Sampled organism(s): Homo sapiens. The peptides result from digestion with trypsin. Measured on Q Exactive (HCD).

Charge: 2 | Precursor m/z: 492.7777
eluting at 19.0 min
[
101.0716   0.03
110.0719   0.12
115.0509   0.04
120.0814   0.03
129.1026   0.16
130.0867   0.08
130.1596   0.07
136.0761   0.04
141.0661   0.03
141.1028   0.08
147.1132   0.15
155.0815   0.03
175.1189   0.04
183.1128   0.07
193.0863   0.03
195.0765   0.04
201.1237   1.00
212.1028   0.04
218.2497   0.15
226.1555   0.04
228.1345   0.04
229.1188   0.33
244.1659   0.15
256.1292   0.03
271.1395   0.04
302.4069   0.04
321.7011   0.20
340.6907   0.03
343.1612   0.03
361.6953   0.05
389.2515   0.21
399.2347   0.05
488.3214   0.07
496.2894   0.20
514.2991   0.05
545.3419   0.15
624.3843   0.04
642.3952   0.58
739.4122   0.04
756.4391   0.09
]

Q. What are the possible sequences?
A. DLNPGVK(+114.04)K (99%)

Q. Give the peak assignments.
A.
mz,ion
147.1132,y1
389.2515,y2
488.3214,y3
545.3419,y4
642.3952,y5
321.7011,y5^2
756.4391,y6
229.1188,b2
343.1612,b3
129.1026,y1-H2O
130.0867,y1-NH3
739.4122,y6-NH3
201.1237,a2
155.0815,PG internal
212.1028,NP internal
228.1345,LN internal
399.2347,GVK(+114.04) internal
496.2894,PGVK(+114.04) internal

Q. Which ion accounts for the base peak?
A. What appears at m/z 201.1237 is a2, namely the first 2 residues (DL), charge 1+, minus CO.